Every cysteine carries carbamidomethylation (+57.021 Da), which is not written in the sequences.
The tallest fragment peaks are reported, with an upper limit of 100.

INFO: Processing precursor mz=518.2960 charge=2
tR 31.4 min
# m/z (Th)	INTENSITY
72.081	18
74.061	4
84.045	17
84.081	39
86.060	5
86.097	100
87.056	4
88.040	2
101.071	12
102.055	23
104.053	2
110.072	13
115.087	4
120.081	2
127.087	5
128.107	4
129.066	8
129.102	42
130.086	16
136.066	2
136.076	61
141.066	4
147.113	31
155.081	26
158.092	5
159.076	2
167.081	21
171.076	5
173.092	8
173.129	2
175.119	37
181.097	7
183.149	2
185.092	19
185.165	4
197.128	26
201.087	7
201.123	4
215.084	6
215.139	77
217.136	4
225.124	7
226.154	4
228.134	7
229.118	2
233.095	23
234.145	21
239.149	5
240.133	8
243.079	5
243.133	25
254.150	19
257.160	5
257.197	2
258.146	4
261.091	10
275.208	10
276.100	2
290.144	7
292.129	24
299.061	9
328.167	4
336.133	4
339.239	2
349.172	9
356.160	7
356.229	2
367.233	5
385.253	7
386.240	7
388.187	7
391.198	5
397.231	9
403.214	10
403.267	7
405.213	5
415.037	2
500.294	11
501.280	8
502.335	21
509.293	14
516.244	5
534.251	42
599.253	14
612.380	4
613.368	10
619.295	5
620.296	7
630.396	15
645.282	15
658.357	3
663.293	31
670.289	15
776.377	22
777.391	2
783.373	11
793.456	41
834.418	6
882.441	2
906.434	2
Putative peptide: EIYQVQKK, probability 0.99
Modified residues: none
Chemical formula: C47H78N12O14
Monoisotopic mass: 1034.5760 Da
Mass error: +1.4 ppm
Matched intensity: 56%
Cleavages seen: 6 of 7
Measured neutral mass: 1034.577 Da
Residues whose order the peaks leave open: E1-I2
Peaks accounted for: 72.081 -> V immonium | 84.045 -> E-18 immonium | 84.081 -> K-17 immonium | 86.097 -> L/I immonium | 101.071 -> Q immonium | 102.055 -> a1 | 129.102 -> y1-18 | 130.086 -> y1-17 | 136.076 -> Y immonium | 147.113 -> y1 | 215.139 -> a2 | 225.124 -> b2-18 | 228.134 -> int. QV | 243.133 -> b2 | 257.160 -> int. QK | 257.197 -> y2-18 | 275.208 -> y2 | 292.129 -> int. YQ | 356.229 -> int. VQK | 385.253 -> y3-18 | 386.240 -> y3-17 | 388.187 -> b3-18 | 391.198 -> int. YQV | 397.231 -> y6(2+) | 403.267 -> y3 | 405.213 -> int. IYQ | 502.335 -> y4 | 509.293 -> prec-18(2+) | 516.244 -> b4-18 | 534.251 -> b4 | 613.368 -> y5-17 | 630.396 -> y5 | 793.456 -> y6

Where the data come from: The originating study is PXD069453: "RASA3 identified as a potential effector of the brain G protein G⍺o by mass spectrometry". Species sampled: Mus musculus. Sample details: material: whole brain lysate immunoprecipitate; treatment: anti-Gαo IP, GDP; dose: 100 µM nucleotide; extract: gel plug in-gel tryptic digest. Digestion of the proteins employed trypsin. Source instrument: Q Exactive Plus.